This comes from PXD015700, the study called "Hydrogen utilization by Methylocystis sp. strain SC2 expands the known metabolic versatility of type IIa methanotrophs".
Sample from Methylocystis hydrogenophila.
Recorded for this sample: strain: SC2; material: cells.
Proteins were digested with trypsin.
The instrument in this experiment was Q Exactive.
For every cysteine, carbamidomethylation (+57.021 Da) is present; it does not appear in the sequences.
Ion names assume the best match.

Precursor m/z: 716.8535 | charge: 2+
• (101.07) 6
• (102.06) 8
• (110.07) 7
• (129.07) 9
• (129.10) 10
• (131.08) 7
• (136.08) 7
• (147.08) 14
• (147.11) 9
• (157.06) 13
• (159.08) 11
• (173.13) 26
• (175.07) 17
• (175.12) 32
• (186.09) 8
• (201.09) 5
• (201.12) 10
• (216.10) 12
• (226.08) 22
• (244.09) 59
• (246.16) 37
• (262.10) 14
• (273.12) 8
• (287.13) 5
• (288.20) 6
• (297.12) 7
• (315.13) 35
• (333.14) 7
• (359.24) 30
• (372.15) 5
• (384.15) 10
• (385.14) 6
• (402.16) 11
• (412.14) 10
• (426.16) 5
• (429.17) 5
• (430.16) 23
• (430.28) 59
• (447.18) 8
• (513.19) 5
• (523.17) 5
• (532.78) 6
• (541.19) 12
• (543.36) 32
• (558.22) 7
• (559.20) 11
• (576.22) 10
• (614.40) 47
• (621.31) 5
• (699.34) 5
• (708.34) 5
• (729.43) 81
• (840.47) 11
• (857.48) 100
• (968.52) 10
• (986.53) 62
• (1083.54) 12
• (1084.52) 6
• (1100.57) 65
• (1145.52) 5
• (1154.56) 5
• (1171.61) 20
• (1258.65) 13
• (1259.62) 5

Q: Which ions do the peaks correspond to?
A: y8 at 857.48 | y7 at 729.43 | y10 at 1100.57 | y9 at 986.53 | b3-H2O at 244.09 | y4 at 430.28 | y6 at 614.40 | y2 at 246.16 | b4-H2O at 315.13 | y5 at 543.36 | y1 at 175.12 | y3 at 359.24 | b5-NH3 at 430.16 | y11 at 1171.61 | b2 at 175.07 | b3 at 262.10 | a2 at 147.08 | y12 at 1258.65 | b2-H2O at 157.06 | y10-NH3 at 1083.54 | internal SANE at 402.16 | internal SA at 159.08 | b6-NH3 at 559.20 | b6 at 576.22 | y9-H2O at 968.52 | immonium E at 102.06 | internal AN at 186.09 | b5 at 447.18 | internal SAN at 273.12 | b6-H2O at 558.22 | internal SA-CO at 131.08 | b4 at 333.14 | immonium Q at 101.07 | y12-NH3++ at 621.31 | b5-H2O at 429.17 | precursor-NH3++ at 708.34 | internal NEQ at 372.15

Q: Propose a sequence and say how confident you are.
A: SSSANEQDALALAR 0.99

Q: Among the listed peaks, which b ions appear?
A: b2, b3, b4, b5 and b6.

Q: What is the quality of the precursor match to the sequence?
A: Calc. m/z 716.8550, error -2.0 ppm.

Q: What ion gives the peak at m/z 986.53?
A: m/z 986.53, ion y9, the last 9 residues (EQDALALAR), charge 1+.

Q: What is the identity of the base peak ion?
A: It is y8 at m/z 857.48: the last 8 residues (QDALALAR), charge 1+.